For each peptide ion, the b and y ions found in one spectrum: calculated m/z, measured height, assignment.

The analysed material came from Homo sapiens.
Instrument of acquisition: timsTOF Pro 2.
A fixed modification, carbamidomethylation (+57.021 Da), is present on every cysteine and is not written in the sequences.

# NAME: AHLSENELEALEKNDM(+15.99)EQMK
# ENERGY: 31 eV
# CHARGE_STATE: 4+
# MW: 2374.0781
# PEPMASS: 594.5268
#peak_mz,relative abundance,assignment
278.153,70,y2+
322.187,96,b3+
391.177,56,b7++
406.212,23,y3+
520.231,67,y8++
538.262,39,b5+
584.752,67,y9++
641.294,35,y10++
652.305,94,b6+
668.823,51,b12++
676.813,50,y11++
682.290,34,y5+
741.334,100,y12++
781.348,70,b7+
789.892,7,b14++
797.317,27,y6+
797.876,81,y13++
894.432,24,b8+
911.360,41,y7+
919.419,41,y15++
1023.474,43,b9+
1039.455,24,y8+
1168.497,33,y9+
1281.581,41,y10+

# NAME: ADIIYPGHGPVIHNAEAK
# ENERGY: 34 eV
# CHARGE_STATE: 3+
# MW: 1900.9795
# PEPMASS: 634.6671
#peak_mz,relative abundance,assignment
218.150,38,y2+
300.155,36,b3+
347.193,34,y3+
413.239,13,b4+
418.230,29,y4+
518.283,40,y10++
532.273,28,y5+
586.812,49,y11++
663.849,100,y13++
669.331,43,y6+
745.381,56,y14++
778.404,45,b15++
782.416,41,y7+
801.923,31,y15++
858.465,30,y16++
881.484,25,y8+
1035.558,25,y10+

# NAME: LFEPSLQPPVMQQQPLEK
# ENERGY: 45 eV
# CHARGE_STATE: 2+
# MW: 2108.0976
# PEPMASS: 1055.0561
#peak_mz,relative abundance,assignment
390.202,96,b3+
486.292,69,y4+
614.351,45,y5+
742.409,47,y6+
815.430,67,b7+
912.483,100,b8+
1001.508,65,y8+
1294.682,32,y11+
1422.741,43,y12+

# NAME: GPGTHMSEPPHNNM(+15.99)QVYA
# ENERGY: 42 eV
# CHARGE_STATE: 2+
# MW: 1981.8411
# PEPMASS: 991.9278
#peak_mz,relative abundance,assignment
450.210,35,b5+
480.245,34,y4+
668.282,34,b7+
797.325,30,b8+
991.430,40,b10+
992.425,100,y8+
1089.478,38,y9+
1186.531,22,y10+

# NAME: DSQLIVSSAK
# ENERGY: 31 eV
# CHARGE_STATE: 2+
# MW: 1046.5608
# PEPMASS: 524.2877
#peak_mz,relative abundance,assignment
331.125,54,b3+
392.214,67,y4+
444.209,31,b4+
491.282,64,y5+
604.366,100,y6+
717.451,82,y7+
743.393,26,b7+
845.509,44,y8+

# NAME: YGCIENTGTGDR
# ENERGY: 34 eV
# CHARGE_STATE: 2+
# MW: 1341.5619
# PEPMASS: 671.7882
#peak_mz,relative abundance,assignment
347.167,48,y3+
381.123,99,b3+
448.215,66,y4+
505.237,27,y5+
606.284,38,y6+
623.249,41,b5+
720.327,100,y7+
849.370,55,y8+
962.454,27,y9+
1179.506,29,y11+

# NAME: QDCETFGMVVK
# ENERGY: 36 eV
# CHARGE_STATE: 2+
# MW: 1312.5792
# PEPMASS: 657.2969
#peak_mz,relative abundance,assignment
244.093,56,b2+
246.181,26,y2+
345.250,43,y3+
404.123,48,b3+
476.290,100,y4+
533.166,74,b4+
533.312,44,y5+
680.380,69,y6+
781.428,88,y7+
838.304,32,b7+
910.470,38,y8+
1070.501,21,y9+
1167.481,66,b10+
1185.528,62,y10+

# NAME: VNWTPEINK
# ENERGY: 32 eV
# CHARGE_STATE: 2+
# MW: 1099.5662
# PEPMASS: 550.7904
#peak_mz,relative abundance,assignment
214.119,13,b2+
261.156,15,y2+
374.240,11,y3+
400.198,13,b3+
501.246,7,b4+
503.282,11,y4+
598.298,9,b5+
600.335,100,y5+
701.383,18,y6+
840.425,7,b7+
887.462,20,y7+
1001.505,6,y8+